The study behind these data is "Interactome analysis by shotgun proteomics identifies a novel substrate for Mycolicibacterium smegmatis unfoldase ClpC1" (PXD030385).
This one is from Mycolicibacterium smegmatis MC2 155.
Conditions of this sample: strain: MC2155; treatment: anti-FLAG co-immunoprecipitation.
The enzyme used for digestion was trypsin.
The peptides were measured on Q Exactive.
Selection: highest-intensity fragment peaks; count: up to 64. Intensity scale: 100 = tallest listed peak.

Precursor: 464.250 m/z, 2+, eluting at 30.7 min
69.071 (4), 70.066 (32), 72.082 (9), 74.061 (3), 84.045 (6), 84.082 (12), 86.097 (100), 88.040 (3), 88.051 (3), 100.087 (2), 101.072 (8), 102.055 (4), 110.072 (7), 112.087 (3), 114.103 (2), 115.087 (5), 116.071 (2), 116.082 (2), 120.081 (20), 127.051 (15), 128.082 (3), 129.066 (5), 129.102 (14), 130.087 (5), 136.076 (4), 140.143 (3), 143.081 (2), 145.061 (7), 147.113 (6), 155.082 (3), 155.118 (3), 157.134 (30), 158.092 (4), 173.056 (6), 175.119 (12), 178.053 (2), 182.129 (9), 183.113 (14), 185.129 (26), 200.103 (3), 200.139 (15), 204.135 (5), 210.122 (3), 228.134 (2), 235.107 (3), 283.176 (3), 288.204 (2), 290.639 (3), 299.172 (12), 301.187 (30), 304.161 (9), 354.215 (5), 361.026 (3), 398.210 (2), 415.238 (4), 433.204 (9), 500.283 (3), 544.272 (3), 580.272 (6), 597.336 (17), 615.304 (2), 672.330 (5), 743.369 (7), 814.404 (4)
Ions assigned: y1 +K at 147.113, y2 +G at 204.135, y3 +P at 301.187, y5 +EN at 544.272, y6 +A at 615.304, y7 +G at 672.330, y8 +A at 743.369, y9 +A at 814.404, b2 +IA at 185.129, y1-H2O at 129.102, y1-NH3 at 130.087, y3-H2O at 283.176, a2 at 157.134, int. AG-CO at 101.072, int. AA-CO at 115.087, int. AG at 129.066, int. AA at 143.081, int. PG at 155.082, int. AAG at 200.103, imm(P) at 70.066, imm(E-H2O) at 84.045, imm(K-NH3) at 84.082, imm(L/I) at 86.097, imm(E) at 102.055
Leading candidate: IAAGAENPGK
Estimated probability: 0.99
Mods: none
Elemental formula: C39H66N12O14
Monoisotopic mass: 926.4821 Da
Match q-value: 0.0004
Protein: Fatty acid synthase (MSMEI_4637, I7GCU8)
Organism: Mycolicibacterium smegmatis
Order not fixed by the main ion series: E6-N7